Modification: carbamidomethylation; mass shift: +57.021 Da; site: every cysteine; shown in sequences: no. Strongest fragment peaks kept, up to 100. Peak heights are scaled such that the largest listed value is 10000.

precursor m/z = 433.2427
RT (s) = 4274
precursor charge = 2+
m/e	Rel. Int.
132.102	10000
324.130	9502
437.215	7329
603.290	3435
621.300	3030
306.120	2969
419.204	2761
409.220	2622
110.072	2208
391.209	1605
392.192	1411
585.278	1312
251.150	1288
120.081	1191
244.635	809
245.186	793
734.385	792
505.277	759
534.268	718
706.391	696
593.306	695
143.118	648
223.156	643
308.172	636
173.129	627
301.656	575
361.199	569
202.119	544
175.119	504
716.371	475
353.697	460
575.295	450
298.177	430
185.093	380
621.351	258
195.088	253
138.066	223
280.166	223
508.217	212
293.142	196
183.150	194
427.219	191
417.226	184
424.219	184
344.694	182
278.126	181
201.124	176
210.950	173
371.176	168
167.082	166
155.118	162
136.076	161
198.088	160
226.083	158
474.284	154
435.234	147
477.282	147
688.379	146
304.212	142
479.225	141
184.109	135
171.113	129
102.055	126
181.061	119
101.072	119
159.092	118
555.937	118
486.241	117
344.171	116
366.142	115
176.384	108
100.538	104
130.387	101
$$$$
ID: EGHLPSIL
Reliability: 0.95
Other possibilities: none in contention
Modified residues: none; Elemental formula: C39H64N10O12; Theoretical neutral mass: 864.4705 Da; Mass error: +0.4 ppm; Specificity: one end was not made by the enzyme; Order taken from the database: E1-H3
Fragment annotation: 132.102 -> y1+; 245.186 -> y2+; 324.130 -> b3+; 437.215 -> b4+; 534.268 -> b5+; 621.300 -> b6+; 734.385 -> b7+; 306.120 -> b3-H2O+; 419.204 -> b4-H2O+; 603.290 -> b6-H2O+; 716.371 -> b7-H2O+; 102.055 -> a1+; 409.220 -> a4+; 593.306 -> a6+; 706.391 -> a7+; 167.082 -> internal PS-H2O; 173.129 -> internal SI-CO; 185.093 -> internal PS; 195.088 -> internal GH; 201.124 -> internal SI; 223.156 -> internal HL-CO; 251.150 -> internal HL; 280.166 -> internal LPS-H2O; 298.177 -> internal LPS; 308.172 -> internal GHL; 435.234 -> internal HLPS; 110.072 -> H immonium

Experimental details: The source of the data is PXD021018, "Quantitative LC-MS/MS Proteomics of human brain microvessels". This sample is of Homo sapiens origin. The sample: material: brain microvessels; extract: tryptic peptides (FASP). Protein cleavage by trypsin. Instrument = Q Exactive HF; fragmentation = HCD.